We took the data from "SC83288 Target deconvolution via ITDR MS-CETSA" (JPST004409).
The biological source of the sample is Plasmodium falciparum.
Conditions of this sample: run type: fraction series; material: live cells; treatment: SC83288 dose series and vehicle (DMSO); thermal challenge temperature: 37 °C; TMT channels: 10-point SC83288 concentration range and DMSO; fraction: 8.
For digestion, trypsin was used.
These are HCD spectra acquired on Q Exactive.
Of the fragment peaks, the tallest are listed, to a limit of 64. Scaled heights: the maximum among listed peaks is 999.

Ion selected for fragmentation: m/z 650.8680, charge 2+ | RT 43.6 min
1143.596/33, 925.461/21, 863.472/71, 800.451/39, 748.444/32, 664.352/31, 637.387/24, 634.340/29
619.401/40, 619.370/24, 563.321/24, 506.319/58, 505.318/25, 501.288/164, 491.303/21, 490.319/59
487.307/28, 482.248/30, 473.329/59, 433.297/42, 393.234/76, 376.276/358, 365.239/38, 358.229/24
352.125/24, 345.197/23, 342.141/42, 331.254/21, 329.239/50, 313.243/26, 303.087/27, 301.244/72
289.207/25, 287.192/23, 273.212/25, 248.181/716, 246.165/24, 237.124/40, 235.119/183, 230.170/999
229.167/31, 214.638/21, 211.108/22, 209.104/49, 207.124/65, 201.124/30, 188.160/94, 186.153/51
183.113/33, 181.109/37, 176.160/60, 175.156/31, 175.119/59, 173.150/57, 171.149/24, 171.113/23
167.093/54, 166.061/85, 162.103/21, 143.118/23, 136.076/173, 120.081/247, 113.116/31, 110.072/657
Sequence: (tmt)-VGDYFNK(tmt), 0.95
Chemical formula: C55[13C]8H95N11[15N]2O16
Theoretical neutral mass: 1299.7229 Da
Precursor error: -1.1 ppm
Explained intensity: 40%
Cleavages seen: 5 of 6
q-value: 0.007
Organism: Plasmodium falciparum
Measured neutral mass: 1299.721 Da
Peaks accounted for: 230.170 tag ion, 376.276 y_1+, 120.081 F immonium, 136.076 Y immonium, 501.288 b_3+, 301.244 a_1+, 490.319 y_2+, 329.239 b_1+, 800.451 y_4+, 664.352 b_4+, 637.387 y_3+, 925.461 b_6+